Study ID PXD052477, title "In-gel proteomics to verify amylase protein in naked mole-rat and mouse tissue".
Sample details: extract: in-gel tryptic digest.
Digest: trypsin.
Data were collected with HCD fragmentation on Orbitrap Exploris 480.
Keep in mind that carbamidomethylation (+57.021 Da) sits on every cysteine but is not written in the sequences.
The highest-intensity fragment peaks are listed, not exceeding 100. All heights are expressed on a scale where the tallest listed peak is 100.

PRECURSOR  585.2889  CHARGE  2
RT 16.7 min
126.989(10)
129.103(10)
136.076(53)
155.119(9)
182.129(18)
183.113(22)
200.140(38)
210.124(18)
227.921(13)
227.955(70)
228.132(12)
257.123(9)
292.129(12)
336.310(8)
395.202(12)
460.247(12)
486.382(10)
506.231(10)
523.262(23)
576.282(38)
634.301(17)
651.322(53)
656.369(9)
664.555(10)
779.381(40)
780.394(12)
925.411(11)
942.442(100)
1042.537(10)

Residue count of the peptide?
Residue count: 9.

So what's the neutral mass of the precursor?
First m/z − 1.00728, then × 2: 1168.563 Da.

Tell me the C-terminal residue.
Arginine (R).

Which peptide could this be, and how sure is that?
QVYQQQYGR
Est. probability: 0.99

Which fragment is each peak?
395.202 y3, 523.262 y4, 651.322 y5, 779.381 y6, 942.442 y7, 228.132 b2, 506.231 y4-NH3, 634.301 y5-NH3, 925.411 y7-NH3, 210.124 b2-H2O, 200.140 a2, 576.282 parent-H2O(2+), 257.123 internal QQ, 292.129 internal YQ, 136.076 Imm-Y

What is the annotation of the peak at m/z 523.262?
mz=523.262; ion=y4; description=the last 4 residues (QYGR), charge 1+

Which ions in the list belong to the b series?
b2.

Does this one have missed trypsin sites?
Count: 0.

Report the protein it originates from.
Annexin (ANXA4, A0A0P6JGA5, Heterocephalus glaber), residues 128 to 136 (not unique: other genes encoding it, 1).